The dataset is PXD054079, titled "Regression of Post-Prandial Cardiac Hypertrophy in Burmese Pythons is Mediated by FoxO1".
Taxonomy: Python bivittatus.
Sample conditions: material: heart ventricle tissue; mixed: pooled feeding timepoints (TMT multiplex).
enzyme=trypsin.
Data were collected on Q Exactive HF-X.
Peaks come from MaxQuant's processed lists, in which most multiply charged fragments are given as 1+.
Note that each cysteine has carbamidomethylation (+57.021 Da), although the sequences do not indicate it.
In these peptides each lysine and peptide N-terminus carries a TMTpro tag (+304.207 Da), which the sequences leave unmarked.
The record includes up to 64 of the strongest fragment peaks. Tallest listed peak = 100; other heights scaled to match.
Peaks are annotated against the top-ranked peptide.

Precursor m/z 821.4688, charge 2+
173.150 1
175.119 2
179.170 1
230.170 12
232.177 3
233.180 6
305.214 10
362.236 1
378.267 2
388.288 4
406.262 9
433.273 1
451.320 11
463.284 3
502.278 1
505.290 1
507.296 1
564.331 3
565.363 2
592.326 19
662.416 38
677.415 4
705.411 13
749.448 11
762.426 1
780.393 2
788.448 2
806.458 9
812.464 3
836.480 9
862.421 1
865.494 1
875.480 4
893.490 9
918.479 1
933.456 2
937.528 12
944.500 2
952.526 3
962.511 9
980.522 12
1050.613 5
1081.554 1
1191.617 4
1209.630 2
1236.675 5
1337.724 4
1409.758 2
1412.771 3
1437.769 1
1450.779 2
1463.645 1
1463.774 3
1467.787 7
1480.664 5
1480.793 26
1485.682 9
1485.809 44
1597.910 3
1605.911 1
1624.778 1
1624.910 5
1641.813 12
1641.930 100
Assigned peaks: 451.32 y1+ +K | 565.36 y2+ +N | 662.42 y3+ +P | 749.45 y4+ +S | 836.48 y5+ +S | 937.53 y6+ +T | 1050.61 y7+ +I | 1236.68 y9+ +GE | 406.26 b1+ +T | 463.28 b2+ +G | 592.33 b3+ +E | 705.41 b4+ +I | 806.46 b5+ +T | 893.49 b6+ +S | 980.52 b7+ +S | 1191.62 b9+ +PN | 788.45 b5-H2O+ | 875.48 b6-H2O+ | 962.51 b7-H2O+ | 378.27 a1+ | 564.33 a3+ | 677.42 a4+ | 865.49 a6+ | 952.53 a7+ | 812.46 prec-H2O++ | 1641.93 prec+ | 305.21 tag ion
Peptide call: TGEITSSPNK 0.99
Modified residues: only the fixed ones
Theoretical neutral mass: 1640.9230 Da
Precursor mass error: +0.0 ppm
Share of listed intensity explained: 64%
Cleavages seen: 9 of 9
Observed mass: 1640.923 Da